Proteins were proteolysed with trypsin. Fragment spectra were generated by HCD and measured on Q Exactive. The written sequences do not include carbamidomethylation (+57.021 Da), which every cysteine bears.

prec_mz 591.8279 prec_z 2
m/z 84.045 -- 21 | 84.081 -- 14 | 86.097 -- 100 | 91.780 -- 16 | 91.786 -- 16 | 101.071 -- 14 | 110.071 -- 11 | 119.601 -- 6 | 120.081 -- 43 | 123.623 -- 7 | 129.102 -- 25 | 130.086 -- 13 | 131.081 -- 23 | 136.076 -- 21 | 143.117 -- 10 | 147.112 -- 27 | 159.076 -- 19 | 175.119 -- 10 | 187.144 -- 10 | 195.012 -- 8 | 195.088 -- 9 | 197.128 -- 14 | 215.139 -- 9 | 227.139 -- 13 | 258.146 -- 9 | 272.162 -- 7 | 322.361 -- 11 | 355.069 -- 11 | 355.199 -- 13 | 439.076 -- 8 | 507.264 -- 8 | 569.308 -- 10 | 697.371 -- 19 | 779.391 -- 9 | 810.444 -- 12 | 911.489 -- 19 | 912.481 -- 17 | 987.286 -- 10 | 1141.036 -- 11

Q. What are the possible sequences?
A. SALTIQFFQK (confident)

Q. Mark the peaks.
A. 147.112 y1, 569.308 y4, 697.371 y5, 810.444 y6, 911.489 y7, 159.076 b2, 272.162 b3, 129.102 y1-H2O, 130.086 y1-NH3, 258.146 y2-NH3, 355.199 b4-H2O, 131.081 a2, 187.144 int. LT-CO, 197.128 int. LT-H2O, 215.139 int. LT, 84.045 imm(Q-NH3), 84.081 imm(K-NH3), 86.097 imm(L/I), 101.071 imm(Q), 120.081 imm(F)

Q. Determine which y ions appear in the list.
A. y1, y4, y5, y6 and y7.

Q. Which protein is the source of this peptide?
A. Ras-related protein M-Ras (Mras, O08989), residues 27 to 36.

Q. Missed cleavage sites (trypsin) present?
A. The peptide contains none.

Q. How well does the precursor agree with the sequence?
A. That is an error of -2.7 ppm, since the calculated m/z is 591.8295.